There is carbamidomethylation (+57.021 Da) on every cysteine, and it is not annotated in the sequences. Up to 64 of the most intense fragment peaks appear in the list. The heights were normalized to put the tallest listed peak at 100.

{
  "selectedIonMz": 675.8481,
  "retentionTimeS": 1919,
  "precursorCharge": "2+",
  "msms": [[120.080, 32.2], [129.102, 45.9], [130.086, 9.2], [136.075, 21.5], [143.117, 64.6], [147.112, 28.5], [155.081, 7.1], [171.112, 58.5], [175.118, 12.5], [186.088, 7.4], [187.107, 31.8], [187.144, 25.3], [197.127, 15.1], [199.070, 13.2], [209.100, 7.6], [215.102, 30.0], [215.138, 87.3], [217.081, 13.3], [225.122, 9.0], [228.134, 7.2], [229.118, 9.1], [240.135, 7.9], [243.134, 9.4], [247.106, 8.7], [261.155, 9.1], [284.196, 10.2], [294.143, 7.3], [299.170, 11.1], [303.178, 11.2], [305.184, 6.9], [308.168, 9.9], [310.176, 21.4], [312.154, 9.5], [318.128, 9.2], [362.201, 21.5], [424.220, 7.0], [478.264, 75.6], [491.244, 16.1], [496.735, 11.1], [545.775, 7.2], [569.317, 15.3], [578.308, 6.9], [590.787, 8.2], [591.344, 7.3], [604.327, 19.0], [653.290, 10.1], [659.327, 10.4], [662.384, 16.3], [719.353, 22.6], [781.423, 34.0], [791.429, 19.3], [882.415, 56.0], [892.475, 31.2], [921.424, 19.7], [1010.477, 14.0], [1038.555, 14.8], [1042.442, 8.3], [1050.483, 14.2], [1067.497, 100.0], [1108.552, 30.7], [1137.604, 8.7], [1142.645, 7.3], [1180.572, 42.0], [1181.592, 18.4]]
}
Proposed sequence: AVIGQYDIEGGTK (0.99)
Mods: none; Molecular formula: C59H95N15O21; Theoretical neutral mass: 1349.6827 Da; Precursor mass error: -0.8 ppm; Intensity explained: 42%; Bonds covered: 10 of 12; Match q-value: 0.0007; From protein: Condensin-2 complex subunit kle-2 (kle-2, P34341); Residues: 740-752; Neutral mass: 1349.682 Da
Labelled peaks: 129.10 is y1-H2O; 130.09 is y1-NH3; 136.08 is immonium Y; 143.12 is a2; 147.11 is y1; 171.11 is b2; 284.20 is b3; 299.17 is int(IGQ); 305.18 is y3; 362.20 is y4; 491.24 is y5; 496.74 is y9-H2O++; 590.79 is y11++; 604.33 is y6; 719.35 is y7; 882.42 is y8; 1010.48 is y9; 1067.50 is y10; 1180.57 is y11

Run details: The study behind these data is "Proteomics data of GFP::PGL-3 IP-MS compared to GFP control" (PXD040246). The material is from Caenorhabditis elegans. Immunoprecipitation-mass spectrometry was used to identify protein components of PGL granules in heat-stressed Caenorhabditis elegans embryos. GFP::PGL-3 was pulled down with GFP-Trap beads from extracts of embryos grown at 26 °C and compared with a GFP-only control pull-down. Recorded for this sample: material: embryos; treatment: heat stress (26 °C); extract: GFP-Trap immunoprecipitation. Proteins were digested with trypsin. Acquired on Orbitrap Exploris 480 with HCD.